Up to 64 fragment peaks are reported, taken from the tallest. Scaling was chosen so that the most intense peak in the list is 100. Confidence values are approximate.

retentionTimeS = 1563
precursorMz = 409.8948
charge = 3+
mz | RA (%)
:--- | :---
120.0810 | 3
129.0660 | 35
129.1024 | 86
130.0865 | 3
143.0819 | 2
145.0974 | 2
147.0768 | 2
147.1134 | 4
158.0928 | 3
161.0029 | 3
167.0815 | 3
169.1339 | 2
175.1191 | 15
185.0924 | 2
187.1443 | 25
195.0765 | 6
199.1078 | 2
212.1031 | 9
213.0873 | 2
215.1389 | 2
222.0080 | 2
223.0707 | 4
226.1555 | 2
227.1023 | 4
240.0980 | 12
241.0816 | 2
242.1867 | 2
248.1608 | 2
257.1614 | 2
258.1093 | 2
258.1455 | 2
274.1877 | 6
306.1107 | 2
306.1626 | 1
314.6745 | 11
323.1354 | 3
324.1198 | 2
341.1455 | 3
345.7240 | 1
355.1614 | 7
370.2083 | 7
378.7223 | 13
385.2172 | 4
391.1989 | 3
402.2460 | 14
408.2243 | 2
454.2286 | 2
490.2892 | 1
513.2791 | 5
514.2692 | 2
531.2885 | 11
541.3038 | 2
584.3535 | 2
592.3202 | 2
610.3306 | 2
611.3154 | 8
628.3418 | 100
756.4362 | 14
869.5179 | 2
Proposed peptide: EQTIKPEQVR
Assignment confidence: 99%
Molecular formula: C52H90N16O18 | Theoretical neutral mass: 1226.6619 Da | Matched intensity: 60% | Cleavages seen: 8 of 9 | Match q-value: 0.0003 | Source protein: Uncharacterized protein (TDE_0843, Q73PF6) | Taxon: Treponema denticola | Measured neutral mass: 1226.663 Da | Stretches of unproven order: E1-Q2
Fragment annotation:
y(1)-NH3: 158.0928
y(1): 175.1191
TI-CO internal: 187.1443
PE-CO internal: 199.1078
TI internal: 215.1389
KP internal: 226.1555
PE internal: 227.1023
b(2)-H2O: 240.0980
b(2)-NH3: 241.0816
IK internal: 242.1867
y(2)-NH3: 257.1614
b(2): 258.1093
y(2): 274.1877
y(5)-NH3^2: 306.1626
y(5)^2: 314.6745
b(3)-H2O: 341.1455
PEQ internal: 355.1614
y(6)-NH3^2: 370.2083
y(6)^2: 378.7223
y(3)-NH3: 385.2172
y(3): 402.2460
b(4)-H2O: 454.2286
y(4)-H2O: 513.2791
y(4): 531.2885
y(9)-NH3^2: 541.3038
y(5)-H2O: 610.3306
y(5)-NH3: 611.3154
y(5): 628.3418
y(6): 756.4362
y(7): 869.5179

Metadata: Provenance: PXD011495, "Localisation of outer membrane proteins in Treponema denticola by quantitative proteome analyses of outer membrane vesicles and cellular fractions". Biological source: Treponema denticola ATCC 35405. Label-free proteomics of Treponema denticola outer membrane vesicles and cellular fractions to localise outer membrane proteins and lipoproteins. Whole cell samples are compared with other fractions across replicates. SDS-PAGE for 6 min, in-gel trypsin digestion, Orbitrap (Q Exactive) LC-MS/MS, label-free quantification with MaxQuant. Experimental condition: strain: ATCC 35405. Peptides were generated by digestion with trypsin. Instrument: Q Exactive; fragmentation: HCD.